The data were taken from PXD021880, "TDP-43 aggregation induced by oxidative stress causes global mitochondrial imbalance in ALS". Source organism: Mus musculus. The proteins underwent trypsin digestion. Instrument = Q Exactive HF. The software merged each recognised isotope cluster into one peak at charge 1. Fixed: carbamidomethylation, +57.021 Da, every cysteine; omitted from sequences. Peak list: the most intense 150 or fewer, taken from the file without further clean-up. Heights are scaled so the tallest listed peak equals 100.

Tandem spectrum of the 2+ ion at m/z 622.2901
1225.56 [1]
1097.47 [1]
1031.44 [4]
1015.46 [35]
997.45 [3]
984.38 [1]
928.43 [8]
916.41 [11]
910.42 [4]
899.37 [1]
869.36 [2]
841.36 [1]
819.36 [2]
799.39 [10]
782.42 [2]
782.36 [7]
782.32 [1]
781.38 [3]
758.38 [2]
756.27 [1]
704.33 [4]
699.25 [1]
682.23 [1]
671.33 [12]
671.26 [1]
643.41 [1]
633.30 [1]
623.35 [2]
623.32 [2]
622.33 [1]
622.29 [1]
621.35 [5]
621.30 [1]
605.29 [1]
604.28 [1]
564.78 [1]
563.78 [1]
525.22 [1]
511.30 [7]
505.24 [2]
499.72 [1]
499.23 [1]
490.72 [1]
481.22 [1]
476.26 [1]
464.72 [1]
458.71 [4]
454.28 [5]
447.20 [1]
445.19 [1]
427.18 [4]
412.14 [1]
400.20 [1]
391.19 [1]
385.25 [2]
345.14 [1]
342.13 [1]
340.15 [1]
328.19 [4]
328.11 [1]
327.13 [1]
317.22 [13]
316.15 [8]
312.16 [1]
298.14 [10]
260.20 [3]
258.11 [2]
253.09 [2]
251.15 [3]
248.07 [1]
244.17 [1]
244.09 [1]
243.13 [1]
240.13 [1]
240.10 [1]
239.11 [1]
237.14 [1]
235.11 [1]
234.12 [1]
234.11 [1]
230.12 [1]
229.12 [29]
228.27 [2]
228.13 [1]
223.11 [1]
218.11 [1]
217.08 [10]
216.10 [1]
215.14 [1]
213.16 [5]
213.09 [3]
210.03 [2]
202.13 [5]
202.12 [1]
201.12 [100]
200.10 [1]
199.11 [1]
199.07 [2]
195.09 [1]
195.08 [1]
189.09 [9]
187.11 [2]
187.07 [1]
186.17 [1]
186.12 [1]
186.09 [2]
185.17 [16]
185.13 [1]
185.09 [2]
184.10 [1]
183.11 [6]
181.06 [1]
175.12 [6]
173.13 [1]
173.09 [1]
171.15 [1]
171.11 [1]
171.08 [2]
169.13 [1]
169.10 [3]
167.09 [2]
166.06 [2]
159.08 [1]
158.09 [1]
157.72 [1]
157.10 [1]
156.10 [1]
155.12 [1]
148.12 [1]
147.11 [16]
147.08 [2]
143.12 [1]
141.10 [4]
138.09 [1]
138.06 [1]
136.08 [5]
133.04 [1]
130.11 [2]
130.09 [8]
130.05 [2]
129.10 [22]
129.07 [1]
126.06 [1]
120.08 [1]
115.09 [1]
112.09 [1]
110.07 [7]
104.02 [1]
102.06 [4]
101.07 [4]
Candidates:
- DLSEQCGHGLK - near certain
Mods: only the fixed ones | Monoisotopic mass: 1242.5663 Da | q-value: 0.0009 | Protein match: GTP-binding protein 4 (Gtpbp4, Q99ME9) | Species: Mus musculus | Residues whose order the peaks leave open: none
Ion assignments: Imm-Q = 101.07; Imm-E = 102.06; Imm-H = 110.07; y1-H2O+ = 129.10; y1-NH3+ = 130.09; y1-H2O+ iso1 = 130.11; Imm-C(cam) = 133.04; internal-GL-CO = 143.12; y1+ = 147.11; y1+ iso1 = 148.12; internal-GH-CO = 167.09; internal-GL = 171.11; internal-SE-CO = 189.09; internal-GH = 195.09; internal-SE-H2O = 199.07; a2+ = 201.12; a2+ iso1 = 202.13; internal-SE = 217.08; b2+ = 229.12; b2+ iso1 = 230.12; internal-EQ-H2O = 240.10; internal-EQ = 258.11; y2+ = 260.20; b3-H2O+ = 298.14; b3+ = 316.15; y3+ = 317.22; internal-SEQ-H2O = 327.13; internal-SEQ = 345.14; y7++ = 400.20; internal-CGHG = 412.14; b4-H2O+ = 427.18; b4+ = 445.19; y4+ = 454.28; y8++ = 464.72; y9-H2O++ = 499.23; y9-NH3++ = 499.72; y5+ = 511.30; y10++ = 564.78; precursor++ = 622.29; y6+ = 671.33; y7-NH3+ = 782.36; y7+ = 799.39; y8-H2O+ = 910.42; y8+ = 928.43; b9+ = 984.38; y9-H2O+ = 997.45; y9+ = 1015.46; b10+ = 1097.47